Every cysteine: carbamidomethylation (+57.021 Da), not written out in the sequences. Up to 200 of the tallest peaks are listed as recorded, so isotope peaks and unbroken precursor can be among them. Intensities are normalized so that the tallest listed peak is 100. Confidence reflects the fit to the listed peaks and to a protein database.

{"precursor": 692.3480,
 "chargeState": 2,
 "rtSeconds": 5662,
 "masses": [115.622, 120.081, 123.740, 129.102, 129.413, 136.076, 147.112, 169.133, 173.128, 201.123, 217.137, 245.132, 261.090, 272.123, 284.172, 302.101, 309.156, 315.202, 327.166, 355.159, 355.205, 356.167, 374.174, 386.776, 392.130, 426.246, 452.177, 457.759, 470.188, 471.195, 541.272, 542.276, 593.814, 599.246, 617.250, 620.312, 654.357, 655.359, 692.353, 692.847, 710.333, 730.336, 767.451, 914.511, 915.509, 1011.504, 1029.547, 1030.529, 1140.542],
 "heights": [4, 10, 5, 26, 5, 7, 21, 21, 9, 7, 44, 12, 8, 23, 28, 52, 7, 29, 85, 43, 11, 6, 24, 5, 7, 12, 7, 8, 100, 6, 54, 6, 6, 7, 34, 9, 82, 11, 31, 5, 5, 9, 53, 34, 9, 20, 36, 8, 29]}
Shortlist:
- [Gln->pyro-Glu]-QSGVDFLIDAAHK (confidence 99%)
Modified residues: cyclisation to pyroglutamate on the N-terminus
Molecular formula: C62H94N16O20
Precursor mass error: -1.1 ppm
Explained intensity: 69%
Cleavages seen: 9 of 12
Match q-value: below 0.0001
From protein: Nucleoside hydrolase (BSQ49_06635, A0A3S6QU99)
Species: Liquorilactobacillus hordei
Measured neutral mass: 1382.681 Da
Order taken from the database: Q1-V4
Assigned peaks:
ion	m/z
y1	147.112
y2	284.172
y3	355.205
y4	426.246
y5	541.272
y6	654.357
y7	767.451
y8	914.511
y8²⁺	457.759
y9	1029.547
b4	355.159
b5	470.188
b6	617.250
b7	730.336
y1-H2O	129.102
b5-H2O	452.177
b6-H2O	599.246
a4	327.166
parent²⁺	692.353
int GVD	272.123
immonium F	120.081
b5+i	471.195
y5+i	542.276
y6+i	655.359
y8+i	915.509
Likely also present: IMEMIFSSMPAK (2+), giving b2 245.132, y3 315.202, b3 374.174, y9 1011.504, y10 1140.542

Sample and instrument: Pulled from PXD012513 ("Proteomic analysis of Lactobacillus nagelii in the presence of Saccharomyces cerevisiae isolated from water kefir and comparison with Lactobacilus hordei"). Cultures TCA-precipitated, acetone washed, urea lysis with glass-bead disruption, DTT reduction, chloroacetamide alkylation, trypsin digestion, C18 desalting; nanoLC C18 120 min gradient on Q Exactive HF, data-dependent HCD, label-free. Recorded for this sample: organism: Liquorilactobacillus hordei; strain: TMW 1.1822; material: whole culture cells; treatment: none (single culture); time: 10 hour; medium: water kefir medium. The peptides result from digestion with trypsin. Spectra from Q Exactive HF, fragmentation method HCD.